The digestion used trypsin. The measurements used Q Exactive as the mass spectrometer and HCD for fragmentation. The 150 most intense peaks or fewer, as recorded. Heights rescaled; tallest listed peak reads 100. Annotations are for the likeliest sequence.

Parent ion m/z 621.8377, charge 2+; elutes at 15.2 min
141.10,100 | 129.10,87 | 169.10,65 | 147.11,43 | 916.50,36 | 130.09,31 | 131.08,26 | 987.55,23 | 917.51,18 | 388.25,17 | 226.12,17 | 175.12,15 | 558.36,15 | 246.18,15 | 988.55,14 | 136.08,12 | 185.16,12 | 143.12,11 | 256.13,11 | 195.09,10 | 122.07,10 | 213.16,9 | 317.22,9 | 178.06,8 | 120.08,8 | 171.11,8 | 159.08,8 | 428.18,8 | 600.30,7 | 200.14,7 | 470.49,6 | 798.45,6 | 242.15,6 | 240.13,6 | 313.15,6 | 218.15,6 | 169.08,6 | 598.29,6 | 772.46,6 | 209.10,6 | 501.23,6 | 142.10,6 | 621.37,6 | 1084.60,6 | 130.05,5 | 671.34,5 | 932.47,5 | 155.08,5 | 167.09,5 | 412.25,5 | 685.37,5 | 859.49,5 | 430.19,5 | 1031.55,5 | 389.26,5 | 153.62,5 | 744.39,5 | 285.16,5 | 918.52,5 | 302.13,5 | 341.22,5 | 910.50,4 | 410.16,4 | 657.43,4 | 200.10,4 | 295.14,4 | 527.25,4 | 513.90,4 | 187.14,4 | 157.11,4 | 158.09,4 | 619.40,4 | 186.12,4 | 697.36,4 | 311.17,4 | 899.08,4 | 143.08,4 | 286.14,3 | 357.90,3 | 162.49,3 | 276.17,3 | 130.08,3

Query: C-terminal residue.
Lysine (K)

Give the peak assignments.
129.10 y1-18
130.09 y1-17
131.08 a2
147.11 y1
159.08 b2
226.12 internal-PAG
240.13 internal-APA
242.15 internal-AVA
246.18 y2
256.13 b3
286.14 internal-DVA
302.13 internal-SDV
313.15 internal-PAGS
317.22 y3
341.22 internal-VAVA
388.25 y4
389.26 y4+i
428.18 internal-PAGSD
558.36 y6
657.43 y7
772.46 y8
859.49 y9
916.50 y10
917.51 y10+i
918.52 y10+2i
987.55 y11
988.55 y11+i
1084.60 y12

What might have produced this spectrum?
SAPAGSDVAVAAVK [0.99]

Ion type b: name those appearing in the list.
b2 and b3.

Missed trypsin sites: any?
No.